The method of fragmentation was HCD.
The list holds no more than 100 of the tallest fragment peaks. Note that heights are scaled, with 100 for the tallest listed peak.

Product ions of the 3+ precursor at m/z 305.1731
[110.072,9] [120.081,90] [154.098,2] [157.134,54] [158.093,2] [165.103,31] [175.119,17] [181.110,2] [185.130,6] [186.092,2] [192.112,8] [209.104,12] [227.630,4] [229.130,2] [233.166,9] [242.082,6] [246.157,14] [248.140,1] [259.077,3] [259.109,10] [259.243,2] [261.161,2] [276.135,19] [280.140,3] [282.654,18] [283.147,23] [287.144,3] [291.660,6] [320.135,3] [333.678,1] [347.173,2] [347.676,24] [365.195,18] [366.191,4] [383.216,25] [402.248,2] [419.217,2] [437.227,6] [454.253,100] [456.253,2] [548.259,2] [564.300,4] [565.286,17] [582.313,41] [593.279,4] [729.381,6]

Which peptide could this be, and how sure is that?
ALFQAHAR, almost certain, 99%

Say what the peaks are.
110.072 → imm. H
120.081 → imm. F
157.134 → a2
158.093 → y1-NH3
175.119 → y1
181.110 → internal AH-CO
185.130 → b2
192.112 → y3++
209.104 → internal AH
227.630 → y4++
229.130 → y2-NH3
233.166 → internal LF-CO
246.157 → y2
248.140 → internal FQ-CO
261.161 → internal LF
276.135 → internal FQ
280.140 → internal AHA
283.147 → y5-NH3++
291.660 → y5++
347.173 → internal FQA
365.195 → y6++
366.191 → y3-NH3
383.216 → y3
437.227 → y4-NH3
454.253 → y4
565.286 → y5-NH3
582.313 → y5
729.381 → y6

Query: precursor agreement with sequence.
Since the calculated m/z is 305.1716, the error works out to +4.9 ppm.

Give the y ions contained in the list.
y1, y2, y3, y4, y5 and y6.

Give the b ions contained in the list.
b2.

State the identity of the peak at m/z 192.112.
m/z 192.112 is identified as y3++, representing the last 3 residues (HAR), charge 2+.